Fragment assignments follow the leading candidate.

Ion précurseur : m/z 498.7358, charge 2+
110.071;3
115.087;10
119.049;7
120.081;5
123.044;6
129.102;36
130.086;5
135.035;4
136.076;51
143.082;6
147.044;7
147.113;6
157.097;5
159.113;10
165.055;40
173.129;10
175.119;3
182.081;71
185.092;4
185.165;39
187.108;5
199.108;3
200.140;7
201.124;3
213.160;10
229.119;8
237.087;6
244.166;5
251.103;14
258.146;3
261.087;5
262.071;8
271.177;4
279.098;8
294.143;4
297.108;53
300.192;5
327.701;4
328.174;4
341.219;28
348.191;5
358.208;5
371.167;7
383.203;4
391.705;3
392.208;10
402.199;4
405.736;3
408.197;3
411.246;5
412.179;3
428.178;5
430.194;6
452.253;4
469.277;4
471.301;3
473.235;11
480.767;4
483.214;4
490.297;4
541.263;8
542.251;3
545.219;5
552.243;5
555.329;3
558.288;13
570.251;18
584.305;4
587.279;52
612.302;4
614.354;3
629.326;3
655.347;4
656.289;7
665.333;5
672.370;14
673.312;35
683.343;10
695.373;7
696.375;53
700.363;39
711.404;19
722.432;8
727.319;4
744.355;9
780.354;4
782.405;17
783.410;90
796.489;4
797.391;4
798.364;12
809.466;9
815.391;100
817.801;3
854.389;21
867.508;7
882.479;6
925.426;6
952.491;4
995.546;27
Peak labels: 182.081: y1, 297.108: y2, 854.389: y7, 925.426: y8, 143.082: b2, 271.177: b3, 358.208: b4, 473.235: b5, 587.279: b6, 294.143: b6 2+, 700.363: b7, 815.391: b8, 408.197: b8 2+, 279.098: y2-H2O, 570.251: b6-NH3, 683.343: b7-NH3, 798.364: b8-NH3, 115.087: a2, 672.370: a7, 402.199: int AKSD, 430.194: int SDNL, 136.076: imm. Y
Candidate: AAKSDNLDY, confident
Modified residues: none | Formula: C42H65N11O17 | Mass error: +1.1 ppm | Bonds covered: 8 of 8 | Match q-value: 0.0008 | Organism: Homo sapiens | Measured neutral mass: 995.457 Da | Order not fixed by the main ion series: none
Probable co-eluting peptide: LVSPEQPPK, 2+, precursor 497.78. Ions: 147.113: y1, 213.160: b2, 244.166: y2, 300.192: b3, 341.219: y3, 469.277: y4, 695.373: y6, 782.405: y7

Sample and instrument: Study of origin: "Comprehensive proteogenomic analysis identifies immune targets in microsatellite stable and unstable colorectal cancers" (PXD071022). The origin of the sample is Homo sapiens. The analysis was done without digesting the sample with a protease. The instrument in this experiment was Orbitrap Ascend.